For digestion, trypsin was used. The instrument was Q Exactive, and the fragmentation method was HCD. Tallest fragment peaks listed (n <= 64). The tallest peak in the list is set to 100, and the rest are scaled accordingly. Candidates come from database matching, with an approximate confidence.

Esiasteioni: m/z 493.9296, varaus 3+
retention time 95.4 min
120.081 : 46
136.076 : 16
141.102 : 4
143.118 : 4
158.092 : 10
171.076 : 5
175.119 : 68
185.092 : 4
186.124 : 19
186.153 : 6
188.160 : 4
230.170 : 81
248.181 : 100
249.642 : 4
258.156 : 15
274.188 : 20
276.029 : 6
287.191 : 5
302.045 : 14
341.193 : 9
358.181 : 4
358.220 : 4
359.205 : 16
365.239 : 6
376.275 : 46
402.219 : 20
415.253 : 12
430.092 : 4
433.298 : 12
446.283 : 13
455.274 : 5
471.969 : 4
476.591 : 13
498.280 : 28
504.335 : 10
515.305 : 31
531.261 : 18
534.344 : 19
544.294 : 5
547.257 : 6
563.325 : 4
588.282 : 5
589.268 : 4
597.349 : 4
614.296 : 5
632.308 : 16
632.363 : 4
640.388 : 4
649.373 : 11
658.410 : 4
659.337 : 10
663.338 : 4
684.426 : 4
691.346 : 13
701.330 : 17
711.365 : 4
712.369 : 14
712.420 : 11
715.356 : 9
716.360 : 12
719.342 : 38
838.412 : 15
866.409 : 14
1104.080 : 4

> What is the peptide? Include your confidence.
(tmt)-GN(deam)ETSFVPSRR, 0.99

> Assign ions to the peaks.
y1 (175.119), y4 (515.305), y4++ (258.156), b1 (287.191), b2 (402.219), b3 (531.261), b4 (632.308), b5 (719.342), b6 (866.409), y1-NH3 (158.092), y4-NH3 (498.280), y4-NH3++ (249.642), y5-NH3 (597.349), b4-H2O (614.296), b5-H2O (701.330), a5 (691.346), a6 (838.412), int PSR (341.193), imm(F) (120.081), cleaved tag (230.170)

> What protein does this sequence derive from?
Myosin-11 (MYH11, P35749), residues 1931 to 1941.